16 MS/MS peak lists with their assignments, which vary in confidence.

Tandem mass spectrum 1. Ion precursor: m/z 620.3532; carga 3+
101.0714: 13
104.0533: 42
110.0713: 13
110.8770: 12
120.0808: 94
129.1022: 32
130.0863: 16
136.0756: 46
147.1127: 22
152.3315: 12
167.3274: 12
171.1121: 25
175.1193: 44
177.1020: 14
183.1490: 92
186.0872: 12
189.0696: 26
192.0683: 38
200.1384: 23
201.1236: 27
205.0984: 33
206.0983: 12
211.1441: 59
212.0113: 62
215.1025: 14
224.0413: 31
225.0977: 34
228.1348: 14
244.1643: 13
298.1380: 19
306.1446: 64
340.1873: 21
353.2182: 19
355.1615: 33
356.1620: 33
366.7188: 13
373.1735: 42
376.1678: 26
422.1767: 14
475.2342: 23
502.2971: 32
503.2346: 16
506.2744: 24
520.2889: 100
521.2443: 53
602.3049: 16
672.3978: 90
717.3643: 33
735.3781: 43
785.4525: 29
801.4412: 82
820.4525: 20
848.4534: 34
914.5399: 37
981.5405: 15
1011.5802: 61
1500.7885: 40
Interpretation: SHPLAATGLPLEGIALE[Methyl]R [85%] or another sequence or form [15%]
Fragment annotation:
110.07  imm. H
175.12  y1
225.10  b2
340.19  PLE internal
353.22  PLAA internal
502.30  y4
506.27  b5
672.40  y6
717.36  b8-H2O
735.38  b8
801.44  y7
848.45  b9
914.54  y8
1011.58  y9

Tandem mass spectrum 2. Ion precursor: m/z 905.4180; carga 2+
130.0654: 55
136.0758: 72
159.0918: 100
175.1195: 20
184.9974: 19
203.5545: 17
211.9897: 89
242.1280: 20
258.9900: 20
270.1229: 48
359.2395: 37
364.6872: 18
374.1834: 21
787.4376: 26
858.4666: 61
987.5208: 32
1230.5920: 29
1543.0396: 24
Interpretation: WTYENEEAAIEDALR [90%]
Fragment annotation:
136.08  imm. Y
159.09  imm. W
175.12  y1
270.12  b2-H2O
359.24  y3
787.44  y7
858.47  y8
987.52  y9
1230.59  y11

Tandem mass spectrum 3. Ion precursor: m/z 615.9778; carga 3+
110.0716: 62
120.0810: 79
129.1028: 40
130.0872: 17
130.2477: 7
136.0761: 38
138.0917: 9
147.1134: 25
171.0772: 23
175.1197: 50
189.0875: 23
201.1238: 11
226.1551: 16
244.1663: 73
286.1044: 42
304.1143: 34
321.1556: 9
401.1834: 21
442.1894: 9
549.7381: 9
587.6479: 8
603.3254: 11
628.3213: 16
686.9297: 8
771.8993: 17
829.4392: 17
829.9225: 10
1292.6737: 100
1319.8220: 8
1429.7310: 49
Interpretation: STDLHSLGQYVQEGRR [90%]
Fragment annotation:
110.07  imm. H
136.08  imm. Y
171.08  b2-H2O
175.12  y1
189.09  b2
201.12  SL internal
286.10  b3-H2O
304.11  b3
603.33  y10 2+
628.32  y5-NH3
1292.67  y11
1429.73  y12

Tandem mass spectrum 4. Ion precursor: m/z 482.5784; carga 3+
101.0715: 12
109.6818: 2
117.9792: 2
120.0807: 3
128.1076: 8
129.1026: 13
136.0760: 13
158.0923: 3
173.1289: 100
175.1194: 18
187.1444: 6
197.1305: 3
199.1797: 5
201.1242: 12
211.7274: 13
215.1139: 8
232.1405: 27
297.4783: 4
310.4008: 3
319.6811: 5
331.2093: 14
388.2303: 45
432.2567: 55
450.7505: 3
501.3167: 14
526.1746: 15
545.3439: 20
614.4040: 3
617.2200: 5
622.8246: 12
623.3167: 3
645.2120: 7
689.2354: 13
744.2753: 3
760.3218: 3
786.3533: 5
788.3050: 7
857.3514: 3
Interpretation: TVDADYVLITVGR with an aluminium ion in place of three protons (+23.958 Da); the site is not settled [90%]
Fragment annotation:
136.08  imm. Y
158.09  y1-NH3
173.13  a2
175.12  y1
201.12  b2
215.11  y2-NH3
232.14  y2
331.21  y3
432.26  y4
526.17  b5
545.34  y5
689.24  b6
788.31  b7

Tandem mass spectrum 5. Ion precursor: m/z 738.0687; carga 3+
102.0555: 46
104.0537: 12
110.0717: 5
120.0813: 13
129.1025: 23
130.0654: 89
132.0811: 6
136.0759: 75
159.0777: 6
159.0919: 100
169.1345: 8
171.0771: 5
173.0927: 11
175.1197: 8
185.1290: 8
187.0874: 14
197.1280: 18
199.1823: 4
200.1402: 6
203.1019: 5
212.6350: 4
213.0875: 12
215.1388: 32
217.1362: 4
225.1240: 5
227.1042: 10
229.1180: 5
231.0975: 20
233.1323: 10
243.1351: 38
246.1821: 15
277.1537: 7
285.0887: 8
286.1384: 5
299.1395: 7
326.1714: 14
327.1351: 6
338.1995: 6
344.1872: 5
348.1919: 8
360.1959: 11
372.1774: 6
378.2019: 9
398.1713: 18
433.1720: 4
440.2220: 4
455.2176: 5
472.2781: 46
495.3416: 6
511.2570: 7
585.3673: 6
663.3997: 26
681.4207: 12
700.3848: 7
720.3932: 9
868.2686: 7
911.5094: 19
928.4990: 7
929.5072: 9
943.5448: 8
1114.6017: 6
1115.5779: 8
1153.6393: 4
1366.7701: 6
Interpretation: no confident match

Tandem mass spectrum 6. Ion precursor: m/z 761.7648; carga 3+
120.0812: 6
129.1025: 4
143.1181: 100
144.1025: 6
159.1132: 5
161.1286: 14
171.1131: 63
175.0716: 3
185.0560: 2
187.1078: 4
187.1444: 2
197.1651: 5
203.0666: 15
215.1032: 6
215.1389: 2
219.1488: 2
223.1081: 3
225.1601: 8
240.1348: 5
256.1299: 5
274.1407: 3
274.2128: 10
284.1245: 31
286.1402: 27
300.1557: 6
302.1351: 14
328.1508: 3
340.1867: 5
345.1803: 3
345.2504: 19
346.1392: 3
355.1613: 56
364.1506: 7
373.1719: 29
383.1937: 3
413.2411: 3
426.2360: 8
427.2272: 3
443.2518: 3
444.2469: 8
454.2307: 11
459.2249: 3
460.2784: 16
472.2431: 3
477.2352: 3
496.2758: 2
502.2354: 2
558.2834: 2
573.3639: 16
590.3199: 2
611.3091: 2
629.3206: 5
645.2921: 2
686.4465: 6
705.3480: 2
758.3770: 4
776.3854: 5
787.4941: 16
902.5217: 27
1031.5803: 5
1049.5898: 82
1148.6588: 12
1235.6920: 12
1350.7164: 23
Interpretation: not identified

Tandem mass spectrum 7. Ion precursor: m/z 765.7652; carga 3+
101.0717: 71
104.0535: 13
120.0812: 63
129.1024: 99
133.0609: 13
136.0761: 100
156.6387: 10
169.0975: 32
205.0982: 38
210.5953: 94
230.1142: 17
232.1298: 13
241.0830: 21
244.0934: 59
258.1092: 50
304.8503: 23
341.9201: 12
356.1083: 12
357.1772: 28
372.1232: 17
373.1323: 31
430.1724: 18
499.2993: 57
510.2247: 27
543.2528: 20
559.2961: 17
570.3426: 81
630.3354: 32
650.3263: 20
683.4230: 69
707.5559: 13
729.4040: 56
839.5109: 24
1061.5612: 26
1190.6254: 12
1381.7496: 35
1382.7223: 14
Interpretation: FGAGNILLKPASEGTGVIAGGPVR[Methyl] [35%] or another sequence or form [65%]
Fragment annotation:
120.08  imm. F
205.10  b2
430.17  b5-NH3
499.30  y5
543.25  b6-NH3
570.34  y6
683.42  y7
839.51  y9
1381.75  y15

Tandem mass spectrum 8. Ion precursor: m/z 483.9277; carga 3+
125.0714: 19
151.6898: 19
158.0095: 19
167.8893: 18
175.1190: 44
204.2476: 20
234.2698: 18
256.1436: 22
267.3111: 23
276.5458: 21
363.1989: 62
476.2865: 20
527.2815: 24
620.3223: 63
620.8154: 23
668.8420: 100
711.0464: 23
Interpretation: IPWDVLEVISTR and a sodium ion in place of a proton (+21.982 Da), position not fixed by the fragments [90%]
Fragment annotation:
175.12  y1
363.20  y3
476.29  y4
527.28  y9 2+
620.32  y10 2+
668.84  y11 2+

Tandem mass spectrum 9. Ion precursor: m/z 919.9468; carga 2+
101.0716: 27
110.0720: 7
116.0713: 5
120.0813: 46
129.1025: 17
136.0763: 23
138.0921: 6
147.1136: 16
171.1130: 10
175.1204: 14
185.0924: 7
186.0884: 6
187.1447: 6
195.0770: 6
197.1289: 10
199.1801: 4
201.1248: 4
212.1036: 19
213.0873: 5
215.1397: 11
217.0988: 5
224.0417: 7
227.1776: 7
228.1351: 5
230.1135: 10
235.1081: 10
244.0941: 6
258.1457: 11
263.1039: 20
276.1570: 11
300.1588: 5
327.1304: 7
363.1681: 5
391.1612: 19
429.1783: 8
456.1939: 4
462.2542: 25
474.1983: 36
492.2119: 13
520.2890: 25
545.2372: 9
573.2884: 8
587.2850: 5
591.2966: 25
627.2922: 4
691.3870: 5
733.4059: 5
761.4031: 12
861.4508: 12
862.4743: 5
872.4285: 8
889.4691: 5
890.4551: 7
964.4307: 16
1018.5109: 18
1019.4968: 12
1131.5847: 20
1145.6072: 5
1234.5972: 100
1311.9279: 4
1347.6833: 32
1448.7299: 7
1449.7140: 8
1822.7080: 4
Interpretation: FDQTICLEQAVESVEK [90%]
Fragment annotation:
101.07  imm. Q
120.08  imm. F
129.10  y1-H2O
147.11  y1
171.11  AV internal
187.14  TI-CO internal
197.13  TI-H2O internal
212.10  QT-H2O internal
215.14  TI internal
217.10  IC internal
230.11  QT internal
235.11  a2
244.09  DQ internal
258.15  y2-H2O
263.10  b2
276.16  y2
363.17  a3
391.16  b3
462.25  y4
474.20  b4-H2O
492.21  b4
573.29  y5-H2O
587.29  b5-H2O
591.30  y5
761.40  y7
872.43  y8-NH3
889.47  y8
1018.51  y9
1131.58  y10
1234.60  y11
1347.68  y12
1448.73  y13

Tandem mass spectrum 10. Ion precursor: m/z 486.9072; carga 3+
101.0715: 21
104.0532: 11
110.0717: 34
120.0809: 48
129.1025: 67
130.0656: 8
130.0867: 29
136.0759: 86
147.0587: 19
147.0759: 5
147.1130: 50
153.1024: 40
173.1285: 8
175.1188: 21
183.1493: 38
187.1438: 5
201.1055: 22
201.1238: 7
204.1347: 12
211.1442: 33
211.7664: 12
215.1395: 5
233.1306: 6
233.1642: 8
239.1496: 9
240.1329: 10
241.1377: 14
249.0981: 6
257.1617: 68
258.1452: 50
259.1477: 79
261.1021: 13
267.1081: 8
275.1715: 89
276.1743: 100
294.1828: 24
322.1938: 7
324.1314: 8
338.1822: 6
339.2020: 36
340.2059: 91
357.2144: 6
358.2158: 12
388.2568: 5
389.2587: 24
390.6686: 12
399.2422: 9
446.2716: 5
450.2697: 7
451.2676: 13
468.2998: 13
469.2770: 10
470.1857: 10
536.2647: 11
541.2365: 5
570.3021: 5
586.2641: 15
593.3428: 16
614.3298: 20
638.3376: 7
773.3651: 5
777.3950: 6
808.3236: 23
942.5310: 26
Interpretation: PMNC[+71.0371]PGHMLIFK [70%] or another sequence or form [30%]
Fragment annotation:
104.05  imm. M
110.07  imm. H
120.08  imm. F
129.10  y1-H2O
130.09  y1-NH3
147.11  y1
201.11  a2
204.13  y3 2+
294.18  y2
470.19  b8 2+
808.32  b7
942.53  y8

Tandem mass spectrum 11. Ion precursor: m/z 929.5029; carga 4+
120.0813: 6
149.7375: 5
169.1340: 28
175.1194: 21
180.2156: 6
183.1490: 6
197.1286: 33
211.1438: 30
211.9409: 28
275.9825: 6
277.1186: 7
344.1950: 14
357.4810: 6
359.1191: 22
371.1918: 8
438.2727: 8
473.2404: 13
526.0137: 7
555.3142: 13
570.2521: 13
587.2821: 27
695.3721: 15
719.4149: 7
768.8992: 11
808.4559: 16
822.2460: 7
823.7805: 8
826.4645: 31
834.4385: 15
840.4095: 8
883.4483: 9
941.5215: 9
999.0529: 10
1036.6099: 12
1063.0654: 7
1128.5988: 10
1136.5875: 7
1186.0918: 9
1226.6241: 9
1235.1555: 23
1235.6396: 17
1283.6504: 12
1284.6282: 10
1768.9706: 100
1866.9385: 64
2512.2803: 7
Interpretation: IALQELSAPLIPVFENITVMPLVGTIDT[Phospho]ERAKR [75%] or IALQELSAPLIPVFENITVMPLVGT[Phospho]IDTERAKR [10%] or another sequence or form [15%]
Fragment annotation, taking the likeliest candidate:
120.08  imm. F
169.13  PV-CO internal
175.12  y1
183.15  PL-CO internal
197.13  PV internal
211.14  PL internal
277.12  FE internal
344.20  PVF internal
371.19  LQE internal
473.24  PVFE internal
555.31  b5
587.28  PVFEN internal
719.41  y13-H3PO4 2+
808.46  b8-H2O
826.46  b8
840.41  y6
883.45  y15 2+
941.52  y17-H3PO4 2+
1036.61  b10
1063.07  y19-H3PO4 2+
1128.60  y10-H3PO4
1136.59  y20-H3PO4 2+
1226.62  y21-NH3 2+
1235.16  y21 2+
1283.65  y22 2+
1768.97  y16-H3PO4
1866.94  y16

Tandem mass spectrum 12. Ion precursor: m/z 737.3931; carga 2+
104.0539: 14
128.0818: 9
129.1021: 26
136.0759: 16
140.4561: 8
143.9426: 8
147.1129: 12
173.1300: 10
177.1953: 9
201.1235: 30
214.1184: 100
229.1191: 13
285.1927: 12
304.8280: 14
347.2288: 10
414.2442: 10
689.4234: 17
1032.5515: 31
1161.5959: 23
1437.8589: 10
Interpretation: GGVVEDEVTLQSIK [90%]
Fragment annotation:
129.10  y1-H2O
147.11  y1
173.13  VT-CO internal
201.12  VT internal
214.12  b3
229.12  VE internal
347.23  y3
689.42  y6
1032.55  y9
1161.60  y10

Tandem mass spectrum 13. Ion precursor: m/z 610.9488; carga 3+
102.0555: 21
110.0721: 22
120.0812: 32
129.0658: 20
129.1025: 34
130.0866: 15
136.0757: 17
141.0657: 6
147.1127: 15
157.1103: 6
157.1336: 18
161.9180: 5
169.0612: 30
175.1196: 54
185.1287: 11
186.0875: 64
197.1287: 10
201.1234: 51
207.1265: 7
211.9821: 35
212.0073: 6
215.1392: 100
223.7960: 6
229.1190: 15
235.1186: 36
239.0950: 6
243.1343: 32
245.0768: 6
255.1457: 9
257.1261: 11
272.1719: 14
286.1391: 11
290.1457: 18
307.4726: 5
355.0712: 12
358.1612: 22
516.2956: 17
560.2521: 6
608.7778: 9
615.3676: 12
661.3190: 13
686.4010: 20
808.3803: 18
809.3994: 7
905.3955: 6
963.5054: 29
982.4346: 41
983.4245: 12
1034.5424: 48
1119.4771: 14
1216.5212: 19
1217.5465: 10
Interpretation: LEDIGSPHC[+71.0371]FEIEDR [90%]
Fragment annotation:
102.06  imm. E
110.07  imm. H
120.08  imm. F
157.11  y1-H2O
175.12  y1
215.14  a2
243.13  b2
286.14  DIG internal
290.15  y2
358.16  b3
560.25  y8 2+
608.78  y9 2+
661.32  y5
808.38  y6
982.43  y7
1119.48  y8
1216.52  y9

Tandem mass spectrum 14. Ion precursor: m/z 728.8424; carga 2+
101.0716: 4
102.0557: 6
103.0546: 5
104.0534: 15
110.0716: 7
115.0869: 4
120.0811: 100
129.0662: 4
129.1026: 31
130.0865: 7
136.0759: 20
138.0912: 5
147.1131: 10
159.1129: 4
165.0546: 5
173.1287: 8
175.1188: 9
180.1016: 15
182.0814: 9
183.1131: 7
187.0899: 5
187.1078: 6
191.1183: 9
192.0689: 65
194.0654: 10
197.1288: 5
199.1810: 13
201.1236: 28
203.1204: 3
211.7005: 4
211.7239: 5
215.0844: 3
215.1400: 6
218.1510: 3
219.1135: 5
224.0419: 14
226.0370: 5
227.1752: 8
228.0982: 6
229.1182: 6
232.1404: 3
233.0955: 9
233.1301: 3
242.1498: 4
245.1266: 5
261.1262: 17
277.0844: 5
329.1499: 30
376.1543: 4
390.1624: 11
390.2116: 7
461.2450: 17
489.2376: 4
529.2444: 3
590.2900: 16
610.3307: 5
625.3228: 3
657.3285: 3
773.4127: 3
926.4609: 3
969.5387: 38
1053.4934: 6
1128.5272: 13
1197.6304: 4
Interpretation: GAIDDKGPTMAAFY [75%] or another sequence or form [25%]
Fragment annotation:
101.07  a2
104.05  imm. M
120.08  imm. F
129.07  b2
136.08  imm. Y
182.08  y1
242.15  b3
329.15  y2
1128.53  b12

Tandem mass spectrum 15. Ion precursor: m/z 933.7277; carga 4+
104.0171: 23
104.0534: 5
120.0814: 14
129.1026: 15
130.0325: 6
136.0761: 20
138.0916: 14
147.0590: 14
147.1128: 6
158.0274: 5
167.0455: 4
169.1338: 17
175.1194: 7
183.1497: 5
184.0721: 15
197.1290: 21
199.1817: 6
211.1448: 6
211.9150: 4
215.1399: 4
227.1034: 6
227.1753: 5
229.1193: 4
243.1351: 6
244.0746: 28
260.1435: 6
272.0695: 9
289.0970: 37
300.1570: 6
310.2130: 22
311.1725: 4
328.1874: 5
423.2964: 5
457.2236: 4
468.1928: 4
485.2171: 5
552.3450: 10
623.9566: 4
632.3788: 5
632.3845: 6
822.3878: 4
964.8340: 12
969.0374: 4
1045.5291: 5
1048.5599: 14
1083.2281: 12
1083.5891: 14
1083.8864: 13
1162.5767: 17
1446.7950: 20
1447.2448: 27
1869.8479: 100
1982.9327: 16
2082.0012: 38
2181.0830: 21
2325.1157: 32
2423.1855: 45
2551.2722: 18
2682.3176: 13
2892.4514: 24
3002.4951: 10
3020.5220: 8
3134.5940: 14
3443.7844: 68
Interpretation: C[+71.0371]NPVLLEPIMKVE[+14.0157]VVIPEEYMGDIMGDITSRR [35%] or another sequence or form [65%]
Fragment annotation:
104.05  imm. M
136.08  imm. Y
147.06  a1
169.13  PV-CO internal
175.12  y1
183.15  PI-CO internal
197.13  PV internal
199.18  LL-CO internal
211.14  PI internal
215.14  IT internal
227.10  EP internal
227.18  LL internal
229.12  DI internal
243.14  LE internal
260.14  MK internal
272.07  b2-NH3
289.10  b2
310.21  PVL internal
311.17  NPV internal
423.30  PVLL internal
457.22  a4
468.19  b4-NH3
485.22  b4
623.96  y16 3+
632.38  y5
822.39  y14 2+
964.83  y25 3+
1045.53  y27 3+
1048.56  y9
1083.23  y28 3+
1162.58  y20 2+
1869.85  y16
1982.93  y17
2082.00  y18
2181.08  y19
2423.19  y21
2551.27  y22
2682.32  y23
2892.45  y25
3134.59  y27
3443.78  y30

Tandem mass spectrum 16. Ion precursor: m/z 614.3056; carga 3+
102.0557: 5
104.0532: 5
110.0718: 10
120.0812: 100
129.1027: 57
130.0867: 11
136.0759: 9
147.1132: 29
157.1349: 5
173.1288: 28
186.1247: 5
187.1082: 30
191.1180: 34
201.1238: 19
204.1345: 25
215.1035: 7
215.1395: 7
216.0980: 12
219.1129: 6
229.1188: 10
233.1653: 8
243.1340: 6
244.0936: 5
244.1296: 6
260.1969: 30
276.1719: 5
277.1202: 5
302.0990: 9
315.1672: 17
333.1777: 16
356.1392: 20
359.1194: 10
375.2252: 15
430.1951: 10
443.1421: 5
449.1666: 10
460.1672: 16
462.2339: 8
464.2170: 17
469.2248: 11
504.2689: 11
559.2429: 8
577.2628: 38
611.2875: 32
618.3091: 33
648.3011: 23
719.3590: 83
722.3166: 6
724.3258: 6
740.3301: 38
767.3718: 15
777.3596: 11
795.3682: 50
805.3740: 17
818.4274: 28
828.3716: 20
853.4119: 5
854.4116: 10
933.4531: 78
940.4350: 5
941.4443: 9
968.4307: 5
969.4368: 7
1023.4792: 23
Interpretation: AFKN[Deamidated]GEFIDVTNEDLK [98%]
Fragment annotation:
102.06  imm. E
120.08  imm. F
129.10  y1-H2O
130.09  y1-NH3
147.11  y1
173.13  VT-CO internal
187.11  DV-CO internal
191.12  a2
201.12  VT internal
215.10  DV internal
216.10  TN internal
219.11  b2
229.12  ID internal
244.09  NE internal
244.13  KN[Deamidated] internal
260.20  y2
276.17  FK internal
277.12  EF internal
302.10  N[Deamidated]GE internal
315.17  VTN internal
359.12  NED internal
375.23  y3
430.20  KN[Deamidated]GE internal
449.17  N[Deamidated]GEF internal
460.17  TNED internal
462.23  b4
504.27  y4
618.31  y5
648.30  b6
719.36  y6
767.37  a7
777.36  b7-H2O
795.37  b7
818.43  y7
933.45  y8
1023.48  b9

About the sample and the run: Source organism: Bacillus subtilis subsp. subtilis str. 168. Proteolysis: trypsin. The mass spectrometer was Q Exactive.